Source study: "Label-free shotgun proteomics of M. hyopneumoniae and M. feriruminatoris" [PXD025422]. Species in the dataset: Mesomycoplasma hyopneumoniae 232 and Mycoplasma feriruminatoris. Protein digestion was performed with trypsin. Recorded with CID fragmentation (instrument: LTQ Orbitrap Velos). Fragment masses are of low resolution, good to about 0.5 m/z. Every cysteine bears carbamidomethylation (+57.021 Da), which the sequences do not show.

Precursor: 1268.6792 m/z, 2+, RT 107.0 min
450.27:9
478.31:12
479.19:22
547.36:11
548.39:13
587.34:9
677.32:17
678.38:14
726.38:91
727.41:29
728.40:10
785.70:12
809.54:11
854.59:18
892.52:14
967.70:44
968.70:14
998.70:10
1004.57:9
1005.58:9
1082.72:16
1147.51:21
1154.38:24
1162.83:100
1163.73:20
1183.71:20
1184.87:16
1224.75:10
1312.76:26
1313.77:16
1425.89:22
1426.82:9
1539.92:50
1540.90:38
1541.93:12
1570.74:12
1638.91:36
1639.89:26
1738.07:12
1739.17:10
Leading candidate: LVPVDQFVVNLETDLKPGQAPEK
Probability: 0.90
Elemental formula: C115H186N28O36; Calculated monoisotopic mass: 2535.3585 Da; Precursor mass error: -5.8 ppm; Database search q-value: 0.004; Protein's organism: Mesomycoplasma hyopneumoniae; Order not fixed by the main ion series: L1-V2, P3-F7, P17-K23
Ions assigned: 1162.83 y21++; 726.38 y7+; 1539.92 y14+; 967.70 y9+; 1540.90 y14+ isotope; 1638.91 y15+; 727.41 y7+ isotope; 1639.89 y15+ isotope; 1312.76 y12+; 1425.89 y13+; 1183.71 y11+; 854.59 y8+; 1184.87 y11+ isotope; 1313.77 y12+ isotope; 1082.72 y10+; 968.70 y9+ isotope; 1738.07 y16+; 1224.75 b11+; 1739.17 y16+ isotope; 1426.82 y13+ isotope